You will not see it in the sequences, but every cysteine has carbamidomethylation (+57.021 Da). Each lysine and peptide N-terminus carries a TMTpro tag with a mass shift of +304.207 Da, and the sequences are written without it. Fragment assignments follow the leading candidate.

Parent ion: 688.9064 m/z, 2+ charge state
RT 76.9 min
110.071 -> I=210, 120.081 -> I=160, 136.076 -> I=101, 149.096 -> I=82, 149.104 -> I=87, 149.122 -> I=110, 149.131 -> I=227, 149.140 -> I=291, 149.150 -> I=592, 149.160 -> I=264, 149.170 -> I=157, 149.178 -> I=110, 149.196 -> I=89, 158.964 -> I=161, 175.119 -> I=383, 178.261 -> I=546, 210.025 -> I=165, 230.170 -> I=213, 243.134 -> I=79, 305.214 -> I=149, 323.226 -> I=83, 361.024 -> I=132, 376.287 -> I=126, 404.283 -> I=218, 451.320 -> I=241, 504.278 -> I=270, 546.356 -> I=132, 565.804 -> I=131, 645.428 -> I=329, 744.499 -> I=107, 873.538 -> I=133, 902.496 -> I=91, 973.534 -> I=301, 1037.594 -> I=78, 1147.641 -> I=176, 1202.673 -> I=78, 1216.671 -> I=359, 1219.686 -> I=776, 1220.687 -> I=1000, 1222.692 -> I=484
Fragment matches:
175.12: y1
305.21: intact tag
376.29: a1
404.28: b1
504.28: y4
546.36: b3
645.43: b4
744.50: b5
873.54: b6
902.50: y8
973.53: y9
Peptide: VAAVVESLER (99%)
Chemical formula: C54[13C]7H106N14[15N]2O19
Theoretical neutral mass: 1375.7996 Da
Bonds covered: 7 of 9
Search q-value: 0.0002
Protein's organism: Mus musculus
Order not fixed by the main ion series: S7-E9

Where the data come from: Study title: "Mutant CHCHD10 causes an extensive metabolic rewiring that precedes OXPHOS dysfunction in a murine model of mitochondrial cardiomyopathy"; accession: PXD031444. The sample comes from Mus musculus. Sample conditions: material: heart. Proteins were cut into peptides with trypsin. Instrument: Orbitrap Fusion Lumos (fragmentation by HCD).